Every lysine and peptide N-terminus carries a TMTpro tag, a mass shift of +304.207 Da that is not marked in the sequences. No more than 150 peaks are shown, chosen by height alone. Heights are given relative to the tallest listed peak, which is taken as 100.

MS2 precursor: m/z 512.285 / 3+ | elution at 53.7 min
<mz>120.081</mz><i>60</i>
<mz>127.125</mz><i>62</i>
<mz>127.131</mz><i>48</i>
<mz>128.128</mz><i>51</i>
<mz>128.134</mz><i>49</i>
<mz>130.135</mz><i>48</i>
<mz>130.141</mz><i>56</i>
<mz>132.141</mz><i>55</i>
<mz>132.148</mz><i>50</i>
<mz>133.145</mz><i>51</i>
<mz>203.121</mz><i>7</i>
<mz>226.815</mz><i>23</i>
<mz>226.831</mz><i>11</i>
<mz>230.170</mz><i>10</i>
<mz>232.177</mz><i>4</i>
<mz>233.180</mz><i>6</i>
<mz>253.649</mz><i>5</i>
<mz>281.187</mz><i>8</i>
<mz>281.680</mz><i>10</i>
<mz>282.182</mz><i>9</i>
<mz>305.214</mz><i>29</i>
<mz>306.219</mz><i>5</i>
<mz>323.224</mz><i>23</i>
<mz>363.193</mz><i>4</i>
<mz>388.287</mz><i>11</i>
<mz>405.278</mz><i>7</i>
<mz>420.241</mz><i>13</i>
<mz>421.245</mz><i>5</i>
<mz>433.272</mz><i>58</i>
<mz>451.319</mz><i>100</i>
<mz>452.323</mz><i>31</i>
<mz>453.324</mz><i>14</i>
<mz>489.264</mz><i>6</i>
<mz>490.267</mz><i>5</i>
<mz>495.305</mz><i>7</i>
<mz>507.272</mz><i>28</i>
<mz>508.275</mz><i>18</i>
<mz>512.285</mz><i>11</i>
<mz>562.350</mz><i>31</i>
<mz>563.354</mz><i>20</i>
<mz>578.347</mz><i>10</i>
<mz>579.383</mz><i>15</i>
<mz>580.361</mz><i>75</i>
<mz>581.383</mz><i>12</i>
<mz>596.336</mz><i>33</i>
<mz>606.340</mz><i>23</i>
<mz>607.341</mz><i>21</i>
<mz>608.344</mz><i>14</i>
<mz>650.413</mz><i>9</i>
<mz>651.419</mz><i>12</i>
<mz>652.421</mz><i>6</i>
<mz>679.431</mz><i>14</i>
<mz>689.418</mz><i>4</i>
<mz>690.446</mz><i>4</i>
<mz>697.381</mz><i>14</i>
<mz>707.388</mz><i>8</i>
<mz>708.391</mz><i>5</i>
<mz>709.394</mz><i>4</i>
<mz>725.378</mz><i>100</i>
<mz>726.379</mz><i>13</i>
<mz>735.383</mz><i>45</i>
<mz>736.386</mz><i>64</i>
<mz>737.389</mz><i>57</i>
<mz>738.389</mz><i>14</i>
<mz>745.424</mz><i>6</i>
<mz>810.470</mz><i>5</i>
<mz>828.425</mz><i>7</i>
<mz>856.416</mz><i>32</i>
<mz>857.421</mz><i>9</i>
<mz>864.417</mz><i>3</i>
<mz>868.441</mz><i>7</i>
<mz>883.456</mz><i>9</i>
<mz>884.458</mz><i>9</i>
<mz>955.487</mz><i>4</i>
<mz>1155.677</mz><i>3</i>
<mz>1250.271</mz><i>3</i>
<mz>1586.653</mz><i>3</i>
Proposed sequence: QYEMVEK
Reliability: 99%
Calculated monoisotopic mass: 1533.8358 Da; Taxon: Bdellovibrio bacteriovorus; Order taken from the database: none
Peak assignments:
reporter ion: 127.125
reporter ion: 127.131
reporter ion: 128.128
reporter ion: 128.134
reporter ion: 130.135
reporter ion: 130.141
reporter ion: 132.141
reporter ion: 132.148
reporter ion: 133.145
y2-H2O²⁺: 281.680
tag ion: 305.214
tag ion M+1: 306.219
a1: 405.278
b1: 433.272
y1: 451.319
y1 M+1: 452.323
y1 M+2: 453.324
parent³⁺: 512.285
y2-H2O: 562.350
y2-H2O M+1: 563.354
y2: 580.361
b2: 596.336
y3: 679.431
a3: 697.381
b3: 725.378
b3 M+1: 726.379
y4: 810.470
a4: 828.425
b4: 856.416
b4 M+1: 857.421
b5: 955.487

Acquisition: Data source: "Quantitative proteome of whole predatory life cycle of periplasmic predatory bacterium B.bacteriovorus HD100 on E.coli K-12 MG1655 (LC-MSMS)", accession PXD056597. Source species: Bdellovibrio bacteriovorus HD100. enzyme=trypsin. Instrument of acquisition: Orbitrap Fusion Lumos.